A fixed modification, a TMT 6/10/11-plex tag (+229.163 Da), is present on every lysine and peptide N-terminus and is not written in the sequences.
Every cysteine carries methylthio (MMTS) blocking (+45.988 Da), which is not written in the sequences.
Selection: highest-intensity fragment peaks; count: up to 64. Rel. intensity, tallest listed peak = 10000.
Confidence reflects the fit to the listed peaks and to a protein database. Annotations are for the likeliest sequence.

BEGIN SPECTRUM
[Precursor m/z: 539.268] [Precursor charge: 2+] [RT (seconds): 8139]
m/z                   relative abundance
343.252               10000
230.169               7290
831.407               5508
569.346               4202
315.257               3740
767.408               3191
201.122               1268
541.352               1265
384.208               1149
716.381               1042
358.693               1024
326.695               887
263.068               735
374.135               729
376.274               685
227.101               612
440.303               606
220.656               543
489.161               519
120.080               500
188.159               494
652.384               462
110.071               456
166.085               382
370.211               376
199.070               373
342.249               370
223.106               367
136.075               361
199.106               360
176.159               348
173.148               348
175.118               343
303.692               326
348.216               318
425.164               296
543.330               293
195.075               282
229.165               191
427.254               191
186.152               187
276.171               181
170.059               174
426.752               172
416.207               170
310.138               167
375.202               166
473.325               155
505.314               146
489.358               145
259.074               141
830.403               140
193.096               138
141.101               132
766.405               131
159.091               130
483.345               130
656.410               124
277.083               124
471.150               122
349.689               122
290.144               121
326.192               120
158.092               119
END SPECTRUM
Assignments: 343.252 (b1), 440.303 (b2), 569.346 (b3), 716.381 (b4), 831.407 (b5), 652.384 (b4-CH4SO), 767.408 (b5-CH4SO), 315.257 (a1), 541.352 (a3), 199.106 (internal-PE-CO), 227.101 (internal-PE), 259.074 (internal-EM[+15.9949]-H2O), 263.068 (internal-M[+15.9949]D), 277.083 (internal-EM[+15.9949]), 374.135 (internal-PEM[+15.9949]), 489.161 (internal-PEM[+15.9949]D), 230.169 (whole tag)
Best match: LPEM[+15.9949]DID
Posterior probability: 0.95
Chemical formula: C43[13C]4H77N8[15N]O17S | Calculated mass: 1076.5263 Da | Backbone bonds with an ion: 5 of 6 | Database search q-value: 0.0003 | Residues whose order the peaks leave open: I6-D7

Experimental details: Species listed for the study: Mus musculus and Rattus norvegicus. The study asks how soluble guanylyl cyclase (GC1) alpha subunit transfers nitrosothiols to other proteins (transnitrosation) under oxidative stress, including to oxidized thioredoxin 1 and RhoA. Cysteine S-nitrosation targets were identified by TMT-labelled quantitative proteomics with biotin-switch enrichment of modified peptides. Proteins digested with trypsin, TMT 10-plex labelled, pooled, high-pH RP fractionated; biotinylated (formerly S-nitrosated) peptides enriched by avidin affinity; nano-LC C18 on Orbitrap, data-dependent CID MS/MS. The sample was digested using trypsin. MS instrument: Q Exactive HF.